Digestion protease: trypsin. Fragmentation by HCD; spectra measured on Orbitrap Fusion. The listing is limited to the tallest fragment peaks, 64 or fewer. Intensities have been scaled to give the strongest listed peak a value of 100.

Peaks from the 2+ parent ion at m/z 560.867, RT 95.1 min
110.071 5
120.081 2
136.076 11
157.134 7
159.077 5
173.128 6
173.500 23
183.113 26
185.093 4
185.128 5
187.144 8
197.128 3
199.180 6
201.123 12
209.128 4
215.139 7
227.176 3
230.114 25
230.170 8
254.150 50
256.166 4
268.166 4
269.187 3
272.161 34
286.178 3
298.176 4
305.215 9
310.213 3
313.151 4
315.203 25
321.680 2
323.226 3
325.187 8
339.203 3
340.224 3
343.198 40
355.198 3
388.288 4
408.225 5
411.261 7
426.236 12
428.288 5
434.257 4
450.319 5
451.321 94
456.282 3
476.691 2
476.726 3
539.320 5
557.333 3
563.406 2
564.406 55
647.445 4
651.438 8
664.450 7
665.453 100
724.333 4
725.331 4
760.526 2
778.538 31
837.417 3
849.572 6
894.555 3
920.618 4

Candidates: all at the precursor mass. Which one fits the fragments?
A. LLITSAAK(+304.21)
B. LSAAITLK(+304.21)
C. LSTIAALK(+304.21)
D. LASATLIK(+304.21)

Option B, LSAAITLK(+304.21).

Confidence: 99%
What each peak is:
157.134  internal-AI-CO
159.077  internal-SA
173.128  a2
183.113  b2-H2O
185.128  internal-AI
187.144  internal-IT-CO
197.128  internal-IT-H2O
201.123  b2
215.139  internal-IT
230.114  internal-SAA
254.150  b3-H2O
256.166  internal-AAI
268.166  internal-AIT-H2O
272.161  b3
286.178  internal-AIT
305.215  whole tag
315.203  a4
325.187  b4-H2O
343.198  b4
428.288  a5
451.321  y1
456.282  b5
539.320  b6-H2O
557.333  b6
564.406  y2
647.445  y3-H2O
665.453  y3
760.526  y4-H2O
778.538  y4
849.572  y5
920.618  y6